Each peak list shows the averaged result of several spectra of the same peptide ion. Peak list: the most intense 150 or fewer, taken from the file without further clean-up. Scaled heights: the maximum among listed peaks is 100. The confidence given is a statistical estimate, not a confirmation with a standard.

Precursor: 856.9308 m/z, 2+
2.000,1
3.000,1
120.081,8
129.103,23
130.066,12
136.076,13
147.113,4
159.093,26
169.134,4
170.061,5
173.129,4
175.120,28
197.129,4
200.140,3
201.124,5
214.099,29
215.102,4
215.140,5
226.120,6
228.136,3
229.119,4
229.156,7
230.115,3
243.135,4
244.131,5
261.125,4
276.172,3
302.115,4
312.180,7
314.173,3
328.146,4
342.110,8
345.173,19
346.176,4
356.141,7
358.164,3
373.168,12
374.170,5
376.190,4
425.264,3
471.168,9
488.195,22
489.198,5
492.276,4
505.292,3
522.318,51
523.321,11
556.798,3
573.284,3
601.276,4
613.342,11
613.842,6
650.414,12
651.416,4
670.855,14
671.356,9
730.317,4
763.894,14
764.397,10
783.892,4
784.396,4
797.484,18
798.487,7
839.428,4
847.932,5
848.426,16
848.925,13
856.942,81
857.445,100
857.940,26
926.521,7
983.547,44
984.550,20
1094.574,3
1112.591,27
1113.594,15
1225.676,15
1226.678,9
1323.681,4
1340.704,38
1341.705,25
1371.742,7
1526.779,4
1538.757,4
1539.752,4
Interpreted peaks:
120.081,imm F
159.093,imm W
175.120,y(1)+
201.124,int(DL-CO)
215.140,int(LE-CO)
229.119,int(DL)
243.135,int(LE)
276.172,int(FK)
302.115,int(WD)
312.180,y(2)+
345.173,a(2)+
346.176,a(2)+ M+1
358.164,int(DLE)
373.168,b(2)+
374.170,b(2)+ M+1
425.264,y(3)+
488.195,b(3)+
489.198,b(3)+ M+1
492.276,y(8)++
505.292,y(4)-NH3+
522.318,y(4)+
523.321,y(4)+ M+1
556.798,y(9)++
573.284,a(4)+
601.276,b(4)+
613.342,y(10)++
613.842,y(10)++ M+1
650.414,y(5)+
651.416,y(5)+ M+1
670.855,y(11)++
671.356,y(11)++ M+1
730.317,b(5)+
763.894,y(12)++
764.397,y(12)++ M+1
797.484,y(6)+
798.487,y(6)+ M+1
847.932,p-H2O++
848.426,p-NH3++
848.925,p-NH3++ M+1
856.942,p++
857.445,p++ M+1
857.940,p++ M+2
926.521,y(7)+
983.547,y(8)+
984.550,y(8)+ M+1
1094.574,y(9)-H2O+
1112.591,y(9)+
1113.594,y(9)+ M+1
1225.676,y(10)+
1226.678,y(10)+ M+1
1323.681,y(11)-NH3+
1340.704,y(11)+
1341.705,y(11)+ M+1
1526.779,y(12)+
1538.757,b(12)+
1539.752,b(12)+ M+1
Best candidate: WWDLEGEFKPLHR - almost certain, 99%
Modifications: none; Formula: C82H113N21O20; Calculated mass: 1711.8471 Da; Matched intensity: 81%; Protein match: Ubiquinone biosynthesis O-methyltransferase (ubiG, P17993); Residues the ladder does not order: none

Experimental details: Sampled organism(s): Escherichia coli. Fragmentation mode: HCD.